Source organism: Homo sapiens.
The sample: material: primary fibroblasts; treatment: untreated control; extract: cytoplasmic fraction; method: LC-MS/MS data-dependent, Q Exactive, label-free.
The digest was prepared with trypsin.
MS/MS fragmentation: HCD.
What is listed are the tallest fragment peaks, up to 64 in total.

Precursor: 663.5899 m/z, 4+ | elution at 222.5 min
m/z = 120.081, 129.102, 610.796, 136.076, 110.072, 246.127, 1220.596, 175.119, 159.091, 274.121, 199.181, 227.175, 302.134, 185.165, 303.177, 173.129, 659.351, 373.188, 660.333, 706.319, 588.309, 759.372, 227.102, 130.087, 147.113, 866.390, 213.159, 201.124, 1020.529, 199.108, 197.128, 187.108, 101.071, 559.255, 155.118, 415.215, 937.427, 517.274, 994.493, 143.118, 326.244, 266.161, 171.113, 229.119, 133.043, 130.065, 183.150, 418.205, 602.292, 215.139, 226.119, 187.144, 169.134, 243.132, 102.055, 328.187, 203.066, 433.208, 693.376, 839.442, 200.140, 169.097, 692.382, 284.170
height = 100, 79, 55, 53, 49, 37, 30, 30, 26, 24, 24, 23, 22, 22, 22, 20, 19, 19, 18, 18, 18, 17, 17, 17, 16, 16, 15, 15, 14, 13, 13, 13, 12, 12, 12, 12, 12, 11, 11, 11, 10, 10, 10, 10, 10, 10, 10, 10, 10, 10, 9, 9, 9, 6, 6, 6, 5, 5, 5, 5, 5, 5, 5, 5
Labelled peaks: y1 +K (147.11); y2 +H (284.17); y6 (866.39); y7 +K (994.49); y9 +PE (1220.60); y9^2 (610.80); y10^2 +V (660.33); b2 +C[Carbamidomethyl]L (274.12); b3 +V (373.19); b5 +GE (559.26); b6 +F (706.32); y1-H2O (129.10); y1-NH3 (130.09); y2-H2O (266.16); y9-NH3^2 (602.29); a1 (133.04); a2 (246.13); internal VSD (302.13); internal VLL (326.24); internal DVL (328.19); internal SDVL (415.22); internal VGEF (433.21); Imm-Q (101.07); Imm-E (102.06); Imm-H (110.07); Imm-F (120.08)
Interpretation: C[Carbamidomethyl]LVGEFVSDVLLVPEKC[Carbamidomethyl]QFFHK 90%
Mods: carbamidomethylation on C1 and carbamidomethylation on C17 | Formula: C122H187N29O33S2 | Calculated monoisotopic mass: 2650.3288 Da | Precursor error: +0.7 ppm | Share of listed intensity explained: 53% | Protein: Amyloid beta precursor like protein 2 (APLP2, Q06481) | Taxon: Homo sapiens | Residues the ladder does not order: C1-L2, G4-E5, V7-L12, P14-E15, C17-F20